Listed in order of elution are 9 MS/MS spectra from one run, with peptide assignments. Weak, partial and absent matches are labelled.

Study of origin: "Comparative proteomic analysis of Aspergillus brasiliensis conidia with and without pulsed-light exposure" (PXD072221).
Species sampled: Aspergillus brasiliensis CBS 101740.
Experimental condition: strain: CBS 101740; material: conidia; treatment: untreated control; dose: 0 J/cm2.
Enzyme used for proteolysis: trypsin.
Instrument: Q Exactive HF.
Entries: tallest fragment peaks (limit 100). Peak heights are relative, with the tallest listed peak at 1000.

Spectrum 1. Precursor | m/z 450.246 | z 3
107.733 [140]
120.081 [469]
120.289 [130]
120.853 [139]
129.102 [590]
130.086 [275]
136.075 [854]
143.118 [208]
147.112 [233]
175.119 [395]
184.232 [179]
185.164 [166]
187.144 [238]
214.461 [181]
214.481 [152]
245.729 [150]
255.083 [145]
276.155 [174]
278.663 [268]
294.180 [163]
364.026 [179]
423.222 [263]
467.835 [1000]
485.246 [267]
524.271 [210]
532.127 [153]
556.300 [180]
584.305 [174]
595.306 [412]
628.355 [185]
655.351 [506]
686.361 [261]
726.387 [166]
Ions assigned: 147.112 is y1 +K | 276.155 is y2 +E | 423.222 is y3 +F | 524.271 is y4 +T | 595.306 is y5 +A | 485.246 is b4 | 655.351 is b6 +VA | 129.102 is y1-H2O | 130.086 is y1-NH3 | 120.081 is immonium F
Best match: VNRDVAVATFEK
Assignment confidence: very high, 99%
Calculated mass: 1347.7147 Da

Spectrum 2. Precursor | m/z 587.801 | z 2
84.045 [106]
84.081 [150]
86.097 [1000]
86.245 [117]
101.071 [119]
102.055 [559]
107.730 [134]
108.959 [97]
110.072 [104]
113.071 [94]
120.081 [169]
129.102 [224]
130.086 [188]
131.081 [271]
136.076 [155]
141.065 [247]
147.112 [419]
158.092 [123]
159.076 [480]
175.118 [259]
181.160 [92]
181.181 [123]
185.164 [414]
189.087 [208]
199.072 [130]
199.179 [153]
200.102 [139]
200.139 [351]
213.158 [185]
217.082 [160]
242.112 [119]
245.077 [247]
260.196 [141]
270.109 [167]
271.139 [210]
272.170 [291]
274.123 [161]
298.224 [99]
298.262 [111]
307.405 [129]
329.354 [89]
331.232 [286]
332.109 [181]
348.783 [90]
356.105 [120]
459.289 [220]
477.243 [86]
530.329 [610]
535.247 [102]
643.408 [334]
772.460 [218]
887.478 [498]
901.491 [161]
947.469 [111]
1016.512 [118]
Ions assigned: 147.112 is y1 +K | 260.196 is y2 +I | 331.232 is y3 +A | 459.289 is y4 +Q | 530.329 is y5 +A | 643.408 is y6 +I | 772.460 is y7 +E | 887.478 is y8 +D | 1016.512 is y9 +E | 159.076 is b2 +AS | 129.102 is y1-H2O | 130.086 is y1-NH3 | 141.065 is b2-H2O | 270.109 is b3-H2O | 131.081 is a2 | 189.087 is internal SE-CO | 199.072 is internal SE-H2O | 200.102 is internal AQ | 217.082 is internal SE | 245.077 is internal ED | 271.139 is internal AQA | 332.109 is internal SED | 84.045 is immonium E-H2O | 84.081 is immonium K-NH3 | 86.097 is immonium L/I | 101.071 is immonium Q | 102.055 is immonium E
Best match: ASEDEIAQAIK
Assignment confidence: very high, 99%
Calculated mass: 1173.5877 Da

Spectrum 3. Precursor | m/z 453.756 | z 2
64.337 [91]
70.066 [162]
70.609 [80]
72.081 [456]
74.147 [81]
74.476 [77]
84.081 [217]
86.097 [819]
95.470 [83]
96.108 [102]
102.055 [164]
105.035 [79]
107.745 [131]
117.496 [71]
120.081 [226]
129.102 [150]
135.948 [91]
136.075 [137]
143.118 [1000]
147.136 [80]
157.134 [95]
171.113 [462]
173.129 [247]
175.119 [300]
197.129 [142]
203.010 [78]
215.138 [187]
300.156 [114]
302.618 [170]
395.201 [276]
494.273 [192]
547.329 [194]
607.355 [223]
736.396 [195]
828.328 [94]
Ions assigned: 175.119 is y1 +R | 395.201 is y3 +YG | 494.273 is y4 +V | 607.355 is y5 +I | 736.396 is y6 +E | 171.113 is b2 +GI | 300.156 is b3 +E | 143.118 is a2 | 72.081 is immonium V | 86.097 is immonium L/I | 102.055 is immonium E | 136.075 is immonium Y
Best match: GIEIVYGR
Assignment confidence: very high, 99%
Calculated mass: 905.4971 Da

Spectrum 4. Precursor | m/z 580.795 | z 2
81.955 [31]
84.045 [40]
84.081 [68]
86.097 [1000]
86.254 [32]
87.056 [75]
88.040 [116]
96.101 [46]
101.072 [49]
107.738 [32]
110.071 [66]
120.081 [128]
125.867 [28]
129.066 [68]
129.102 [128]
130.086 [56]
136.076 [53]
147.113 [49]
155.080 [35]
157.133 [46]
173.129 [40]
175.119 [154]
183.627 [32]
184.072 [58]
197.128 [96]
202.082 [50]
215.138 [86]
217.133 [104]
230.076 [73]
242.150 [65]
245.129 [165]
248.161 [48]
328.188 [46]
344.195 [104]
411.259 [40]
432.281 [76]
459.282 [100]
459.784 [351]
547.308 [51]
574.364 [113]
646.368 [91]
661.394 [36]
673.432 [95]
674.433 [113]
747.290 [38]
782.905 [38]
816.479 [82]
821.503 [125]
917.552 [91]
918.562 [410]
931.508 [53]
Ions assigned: 147.113 is y1 +K | 248.161 is y2 +T | 432.281 is y4 +LA | 547.308 is y5 +D | 816.479 is y8 +GLV | 931.508 is y9 +D | 230.076 is b2 +ND | 129.102 is y1-H2O | 130.086 is y1-NH3 | 87.056 is a1 | 202.082 is a2 | 328.188 is internal LVD | 84.081 is immonium K-NH3 | 86.097 is immonium L/I | 88.040 is immonium D
Best match: NDDGLVDLATK
Assignment confidence: very high, 99%
Calculated mass: 1159.5721 Da

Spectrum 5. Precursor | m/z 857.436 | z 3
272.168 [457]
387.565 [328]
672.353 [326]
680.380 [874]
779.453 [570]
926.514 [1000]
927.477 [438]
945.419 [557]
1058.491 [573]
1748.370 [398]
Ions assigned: 272.168 is y2 +PR | 680.380 is y6 | 779.453 is y7 +V | 926.514 is y8 +F | 945.419 is b9 | 1058.491 is b10 +L
Best match: KSIDDEEGALNTGSNLFVTGIHPR
Assignment confidence: high, 90%
Calculated mass: 2569.2772 Da

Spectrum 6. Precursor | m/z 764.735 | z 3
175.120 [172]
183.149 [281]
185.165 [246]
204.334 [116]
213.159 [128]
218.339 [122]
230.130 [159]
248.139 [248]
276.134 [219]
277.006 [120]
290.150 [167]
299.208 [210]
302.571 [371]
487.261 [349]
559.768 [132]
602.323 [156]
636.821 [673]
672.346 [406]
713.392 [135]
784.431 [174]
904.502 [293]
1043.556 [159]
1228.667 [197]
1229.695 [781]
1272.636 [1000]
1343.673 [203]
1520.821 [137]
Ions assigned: 175.120 is y1 +R | 1272.636 is y11 | 636.821 is y11++ | 1343.673 is y12 +A | 672.346 is y12++ | 276.134 is b2 +QF | 713.392 is b7-H2O | 784.431 is b8-H2O | 248.139 is a2 | 185.165 is internal IV-CO | 213.159 is internal IV | 290.150 is internal AAF
Best match: QFVATLAAFAPDEESKAEIVR
Assignment confidence: low, 60%

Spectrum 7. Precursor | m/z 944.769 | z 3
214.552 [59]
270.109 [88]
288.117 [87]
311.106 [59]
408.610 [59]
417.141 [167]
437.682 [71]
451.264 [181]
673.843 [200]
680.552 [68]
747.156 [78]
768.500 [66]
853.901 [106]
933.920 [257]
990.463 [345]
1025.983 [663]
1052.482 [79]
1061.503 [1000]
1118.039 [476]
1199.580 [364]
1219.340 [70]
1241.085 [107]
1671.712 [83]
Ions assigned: 451.264 is y3 +LYR | 673.843 is y11++ | 853.901 is y15++ | 990.463 is y17++ +LC[Carbamidomethyl] | 1025.983 is y18++ +A | 1061.503 is y19++ +A | 1118.039 is y20++ +L | 1199.580 is y21++ +Y | 288.117 is b3 +DAT | 933.920 is b17++ | 1052.482 is y19-H2O++ | 270.109 is b3-H2O | 417.141 is b4-H2O | 311.106 is internal M[Oxidation]Y
Best match: DATM[Oxidation]YLAALC[Carbamidomethyl]ASSDRHSSEAIDLYR
Assignment confidence: high, 90%
Calculated mass: 2831.2854 Da

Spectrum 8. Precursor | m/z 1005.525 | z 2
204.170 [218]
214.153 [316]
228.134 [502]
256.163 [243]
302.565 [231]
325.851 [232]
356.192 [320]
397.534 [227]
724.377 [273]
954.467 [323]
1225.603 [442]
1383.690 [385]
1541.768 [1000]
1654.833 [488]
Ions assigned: 724.377 is y6 | 954.467 is y8 +TE | 1225.603 is y11 +SAL | 1383.690 is y13 +GT | 1541.768 is y15 +GT | 1654.833 is y16 +I | 228.134 is b2 +VQ | 356.192 is b3 +Q
Best match: VQQIGTGTSALTELMSAFR
Assignment confidence: high, 90%
Calculated mass: 2009.0252 Da

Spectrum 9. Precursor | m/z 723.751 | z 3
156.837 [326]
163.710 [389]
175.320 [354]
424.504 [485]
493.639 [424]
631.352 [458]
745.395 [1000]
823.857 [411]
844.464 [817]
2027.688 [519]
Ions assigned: 631.352 is y6 | 745.395 is y7 +N | 844.464 is y8 +V
Best match: KAVVILEMIQTVVNGISQAR
Assignment confidence: low, 60%